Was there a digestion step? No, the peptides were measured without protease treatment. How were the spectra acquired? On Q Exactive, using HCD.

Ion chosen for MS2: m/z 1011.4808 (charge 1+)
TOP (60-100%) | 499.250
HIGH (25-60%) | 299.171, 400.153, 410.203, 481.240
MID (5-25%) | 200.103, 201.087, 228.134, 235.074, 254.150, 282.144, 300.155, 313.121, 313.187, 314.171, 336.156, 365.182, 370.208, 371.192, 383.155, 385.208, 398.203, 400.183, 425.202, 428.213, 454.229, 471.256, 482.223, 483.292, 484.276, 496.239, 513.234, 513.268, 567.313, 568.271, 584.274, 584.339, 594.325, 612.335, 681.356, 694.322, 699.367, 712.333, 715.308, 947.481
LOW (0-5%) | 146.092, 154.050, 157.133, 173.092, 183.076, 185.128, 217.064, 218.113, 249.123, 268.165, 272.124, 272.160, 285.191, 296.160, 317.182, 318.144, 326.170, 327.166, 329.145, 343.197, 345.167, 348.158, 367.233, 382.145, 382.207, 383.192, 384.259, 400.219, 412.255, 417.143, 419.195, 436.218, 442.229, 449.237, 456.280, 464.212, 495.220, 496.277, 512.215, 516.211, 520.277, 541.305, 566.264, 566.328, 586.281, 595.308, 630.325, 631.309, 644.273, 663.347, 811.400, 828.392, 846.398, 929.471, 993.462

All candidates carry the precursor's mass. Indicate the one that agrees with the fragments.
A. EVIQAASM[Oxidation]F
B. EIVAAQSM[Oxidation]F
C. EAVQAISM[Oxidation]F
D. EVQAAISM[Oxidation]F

Chosen: C (EAVQAISM[Oxidation]F). How many b and y ions does each candidate match? 6 for A, 6 for B, 13 for C and 9 for D.

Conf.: secure
Ions assigned: 157.133 is internal-AI-CO; 173.092 is a2+; 185.128 is internal-AI; 200.103 is internal-QA; 201.087 is b2+; 217.064 is internal-SM[Oxidation]-H2O; 228.134 is internal-VQ; 235.074 is internal-SM[Oxidation]; 249.123 is y2-CH4SO+; 272.160 is a3+; 299.171 is internal-AVQ; 300.155 is b3+; 313.121 is y2+; 313.187 is internal-QAI; 336.156 is y3-CH4SO+; 348.158 is internal-ISM[Oxidation]; 370.208 is internal-AVQA; 382.145 is y3-H2O+; 400.153 is y3+; 400.219 is a4+; 410.203 is b4-H2O+; 412.255 is internal-VQAI; 419.195 is internal-AISM[Oxidation]; 428.213 is b4+; 449.237 is y4-CH4SO+; 471.256 is a5+; 481.240 is b5-H2O+; 482.223 is b5-NH3+; 499.250 is b5+; 513.234 is y4+; 520.277 is y5-CH4SO+; 566.264 is y5-H2O+; 584.274 is y5+; 584.339 is a6+; 594.325 is b6-H2O+; 595.308 is b6-NH3+; 612.335 is b6+; 681.356 is b7-H2O+; 694.322 is y6-H2O+; 699.367 is b7+; 712.333 is y6+; 811.400 is y7+; 828.392 is b8-H2O+; 846.398 is b8+; 947.481 is prec-CH4SO+; 993.462 is prec-H2O+